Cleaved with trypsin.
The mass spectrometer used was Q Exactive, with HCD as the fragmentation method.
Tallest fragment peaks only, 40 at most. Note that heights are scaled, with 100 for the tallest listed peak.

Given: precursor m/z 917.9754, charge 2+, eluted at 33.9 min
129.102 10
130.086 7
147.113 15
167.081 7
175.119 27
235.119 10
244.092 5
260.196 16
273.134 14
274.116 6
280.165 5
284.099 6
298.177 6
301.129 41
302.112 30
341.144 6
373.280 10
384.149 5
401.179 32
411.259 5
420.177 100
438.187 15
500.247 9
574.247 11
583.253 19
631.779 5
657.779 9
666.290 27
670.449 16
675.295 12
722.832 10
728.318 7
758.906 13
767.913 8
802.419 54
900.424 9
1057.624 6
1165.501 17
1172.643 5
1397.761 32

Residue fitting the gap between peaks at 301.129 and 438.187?
Taking the difference yields 137.058, in agreement with histidine (H), residue mass 137.059.

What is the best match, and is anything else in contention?
#1 HYHPQDATTNPSLLLK (near certain)

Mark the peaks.
mz,ion
129.102,y1-H2O
130.086,y1-NH3
147.113,y1
235.119,internal HP
244.092,internal QD
260.196,y2
273.134,a2
280.165,internal PSL-H2O
298.177,internal PSL
301.129,b2
341.144,internal PQD
373.280,y3
411.259,internal PSLL
420.177,b3-H2O
438.187,b3
574.247,b10-H2O^2
583.253,b10^2
631.779,b11^2
666.290,b12-H2O^2
670.449,y6
675.295,b12^2
722.832,b13-H2O^2
758.906,y14-H2O^2
767.913,y14^2
1057.624,y10
1165.501,b10
1172.643,y11
1397.761,y13

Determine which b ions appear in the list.
b2, b3, b10, b11 and b12.

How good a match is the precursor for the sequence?
The computed m/z is 917.9759; the error is therefore -0.6 ppm.